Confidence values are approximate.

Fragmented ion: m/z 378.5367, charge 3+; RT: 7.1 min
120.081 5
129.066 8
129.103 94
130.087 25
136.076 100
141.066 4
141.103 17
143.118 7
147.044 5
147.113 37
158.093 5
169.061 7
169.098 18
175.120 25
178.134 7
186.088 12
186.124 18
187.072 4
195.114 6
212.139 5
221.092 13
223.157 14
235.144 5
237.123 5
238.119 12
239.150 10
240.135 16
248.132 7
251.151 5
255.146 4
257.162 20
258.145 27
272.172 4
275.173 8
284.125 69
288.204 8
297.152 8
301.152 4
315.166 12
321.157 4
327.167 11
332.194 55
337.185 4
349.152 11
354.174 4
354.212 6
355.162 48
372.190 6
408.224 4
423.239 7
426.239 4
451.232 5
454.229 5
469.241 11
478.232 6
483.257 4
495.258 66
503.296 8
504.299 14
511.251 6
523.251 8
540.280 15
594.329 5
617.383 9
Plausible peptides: {"GKPADAVYGQK": "99%"}
Modifications: none
Monoisotopic mass: 1132.5877 Da
Precursor mass error: +0.5 ppm
Intensity explained: 72%
Bond coverage: 8 of 10
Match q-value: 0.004
Protein: Ras GTPase-activating protein-binding protein 1 (G3BP1, Q13283)
Protein's organism: Homo sapiens
Observed mass: 1132.588 Da
Order not fixed by the main ion series: G1-K2, P3-A4
Peak assignments: 147.113 (y1), 275.173 (y2), 332.194 (y3), 495.258 (y4), 248.132 (y4^2), 594.329 (y5), 186.124 (b2), 354.212 (b4), 469.241 (b5), 540.280 (b6), 129.103 (y1-H2O), 130.087 (y1-NH3), 257.162 (y2-H2O), 258.145 (y2-NH3), 315.166 (y3-NH3), 478.232 (y4-NH3), 169.098 (b2-NH3), 337.185 (b4-NH3), 451.232 (b5-H2O), 523.251 (b6-NH3), 158.093 (internal GQ-CO), 186.088 (internal GQ), 187.072 (internal AD), 221.092 (internal YG), 284.125 (internal PAD), 349.152 (internal YGQ), 355.162 (internal PADA), 454.229 (internal PADAV), 136.076 (imm Y)

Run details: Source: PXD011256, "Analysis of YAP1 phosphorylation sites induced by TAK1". The biological material was derived from Homo sapiens. Sample details: strain: HEK293T; material: cells; genotype: Flag-YAP with HA-TAK1 overexpression; extract: anti-Flag immunoprecipitate (YAP). Peptides were produced with trypsin as the protease. Note that the data were acquired on LTQ Orbitrap Elite with HCD fragmentation.